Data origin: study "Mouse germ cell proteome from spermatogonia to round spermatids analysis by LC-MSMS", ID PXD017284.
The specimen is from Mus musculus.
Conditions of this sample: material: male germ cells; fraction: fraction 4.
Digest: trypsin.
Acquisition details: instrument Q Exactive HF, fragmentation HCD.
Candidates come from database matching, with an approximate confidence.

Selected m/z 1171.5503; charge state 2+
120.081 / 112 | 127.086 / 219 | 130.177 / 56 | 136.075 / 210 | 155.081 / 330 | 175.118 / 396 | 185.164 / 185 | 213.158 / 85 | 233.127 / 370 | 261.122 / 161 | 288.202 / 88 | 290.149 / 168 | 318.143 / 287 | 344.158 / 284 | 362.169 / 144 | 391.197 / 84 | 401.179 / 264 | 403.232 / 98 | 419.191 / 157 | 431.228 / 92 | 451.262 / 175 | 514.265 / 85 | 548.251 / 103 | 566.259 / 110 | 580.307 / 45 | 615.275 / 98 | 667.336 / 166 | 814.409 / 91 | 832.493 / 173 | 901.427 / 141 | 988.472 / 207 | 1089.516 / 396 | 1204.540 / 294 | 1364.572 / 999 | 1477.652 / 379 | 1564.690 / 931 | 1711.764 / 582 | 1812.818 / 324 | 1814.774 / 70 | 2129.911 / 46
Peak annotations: imm(F) at 120.081 | internal-GP-CO at 127.086 | imm(Y) at 136.075 | internal-GP at 155.081 | y1+ at 175.118 | a2+ at 185.164 | b2+ at 213.158 | internal-PY-CO at 233.127 | internal-PY at 261.122 | y2+ at 288.202 | internal-GPY at 318.143 | internal-PYT-H2O at 344.158 | internal-PYT at 362.169 | internal-GPYT at 419.191 | internal-LGPY at 431.228 | y3+ at 451.262 | y4+ at 580.307 | y5+ at 667.336 | y6+ at 814.409 | y7+ at 901.427 | y8+ at 988.472 | y9+ at 1089.516 | y10+ at 1204.540 | y11+ at 1364.572 | y12+ at 1477.652 | y13+ at 1564.690 | y14+ at 1711.764 | y15+ at 1812.818 | y18+ at 2129.911
Top hit: VLGPYTFSIC[+57.0215]DTSSFSEYIR (very high, 99%)
PTMs: carbamidomethylation on C10 | Molecular formula: C106H156N24O34S | Matched intensity: 86% | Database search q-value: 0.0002 | Protein match: Ubiquitin-like modifier-activating enzyme 1 Y (Uba1y, P31254) | Taxon: Mus musculus